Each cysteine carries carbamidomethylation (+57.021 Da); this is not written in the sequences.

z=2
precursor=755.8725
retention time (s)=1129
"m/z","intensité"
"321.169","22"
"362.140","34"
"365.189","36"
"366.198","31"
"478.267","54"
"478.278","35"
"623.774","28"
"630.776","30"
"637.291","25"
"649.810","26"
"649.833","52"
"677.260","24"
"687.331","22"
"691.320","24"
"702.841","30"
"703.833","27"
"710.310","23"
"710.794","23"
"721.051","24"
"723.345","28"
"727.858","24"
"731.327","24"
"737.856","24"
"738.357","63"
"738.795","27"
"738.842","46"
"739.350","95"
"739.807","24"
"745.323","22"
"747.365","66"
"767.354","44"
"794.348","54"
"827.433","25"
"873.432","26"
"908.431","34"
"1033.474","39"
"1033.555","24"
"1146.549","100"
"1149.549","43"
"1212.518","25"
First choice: GHGLICEGQPVTSR
Estimated confidence: 0.90
Modified residues: only the fixed ones | Theoretical neutral mass: 1509.7358 Da | Precursor mass error: -3.5 ppm | Matched intensity: 34% | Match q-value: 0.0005 | Protein: FGGY carbohydrate kinase domain-containing protein (FGGY, Q96C11) | Protein positions: 275-288 | Neutral mass: 1509.730 Da | Order not shown by the fragments: G1-L4, G8-R14
Labelled peaks: 365.19 b4; 478.28 b5; 649.83 y12-H2O 2+; 739.35 a7; 747.37 p-NH3 2+; 767.35 b7; 873.43 y8; 1033.47 y9; 1146.55 y10

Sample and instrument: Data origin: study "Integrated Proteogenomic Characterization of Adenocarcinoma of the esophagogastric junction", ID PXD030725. The sample was sourced from Homo sapiens. Tissue ground under liquid nitrogen, lysed, TCA precipitated, trypsin digested; phosphopeptides enriched by IMAC; nanoElute reversed-phase gradient, timsTOF Pro in PASEF mode. Sample details: material: esophagogastric junction tissue. Enzymatic digestion was performed using trypsin.